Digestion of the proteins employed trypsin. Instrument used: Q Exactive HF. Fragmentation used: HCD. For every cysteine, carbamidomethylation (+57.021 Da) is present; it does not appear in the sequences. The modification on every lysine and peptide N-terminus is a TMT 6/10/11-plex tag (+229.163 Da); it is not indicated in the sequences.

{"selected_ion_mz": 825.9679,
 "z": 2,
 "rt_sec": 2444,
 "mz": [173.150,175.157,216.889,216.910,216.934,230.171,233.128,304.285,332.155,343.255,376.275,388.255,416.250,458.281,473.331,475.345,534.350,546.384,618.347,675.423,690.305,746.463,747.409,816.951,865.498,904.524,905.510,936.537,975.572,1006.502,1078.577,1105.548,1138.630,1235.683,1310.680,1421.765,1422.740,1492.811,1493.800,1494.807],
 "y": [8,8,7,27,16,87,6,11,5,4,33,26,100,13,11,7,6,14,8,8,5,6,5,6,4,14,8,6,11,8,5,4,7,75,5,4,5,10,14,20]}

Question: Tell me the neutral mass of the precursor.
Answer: Evaluating 2 × (m/z − 1.00728) gives 1649.921 Da.

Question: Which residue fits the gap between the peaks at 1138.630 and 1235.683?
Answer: The spacing comes out at 97.053. That corresponds to proline (P), residue mass 97.053.

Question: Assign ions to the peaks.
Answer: {"y1": 376.275, "y2": 475.345, "y3": 546.384, "y4": 675.423, "y5": 746.463, "y7": 904.524, "y8": 975.572, "y9": 1138.630, "y10": 1235.683, "y10++": 618.347, "b1": 416.250, "b4": 747.409, "b8": 1105.548, "a1": 388.255, "precursor-H2O++": 816.951, "whole tag": 230.171}

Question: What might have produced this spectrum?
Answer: WPYAGTAEAVK, near certain

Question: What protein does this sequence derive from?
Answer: ES1 protein homolog, mitochondrial (P56571), residues 202 to 212; it is shared, with other genes numbering 1.

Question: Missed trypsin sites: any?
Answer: There are none.